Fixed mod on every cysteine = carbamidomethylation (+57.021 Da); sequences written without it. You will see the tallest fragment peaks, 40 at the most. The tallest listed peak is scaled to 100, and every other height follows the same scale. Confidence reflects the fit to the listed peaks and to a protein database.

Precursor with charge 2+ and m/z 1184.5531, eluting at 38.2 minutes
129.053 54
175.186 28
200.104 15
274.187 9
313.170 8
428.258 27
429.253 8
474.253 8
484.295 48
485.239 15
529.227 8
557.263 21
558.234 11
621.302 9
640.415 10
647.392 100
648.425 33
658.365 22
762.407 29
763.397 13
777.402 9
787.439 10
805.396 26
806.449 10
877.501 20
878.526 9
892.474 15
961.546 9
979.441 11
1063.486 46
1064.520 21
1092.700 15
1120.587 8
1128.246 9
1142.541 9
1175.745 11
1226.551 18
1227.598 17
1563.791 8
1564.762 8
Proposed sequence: IAKDETFSSYYGEDDYPIVR
How sure: 90%
Mods: none
Calculated mass: 2367.0907 Da
Stretches of unproven order: I1-D4, E5-F7, S8-Y10, G12-D14, Y16-I18, V19-R20
Interpreted peaks: {"y2 +VR": 274.187, "y5 +YPI": 647.392, "y6 +D": 762.407, "y9 +GED": 1063.486, "y10 +Y": 1226.551, "b4": 428.258, "b7 +ETF": 805.396, "b10 +SSY": 1142.541}

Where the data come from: The data were collected using HCD fragmentation. Sample: chemically synthesised peptides.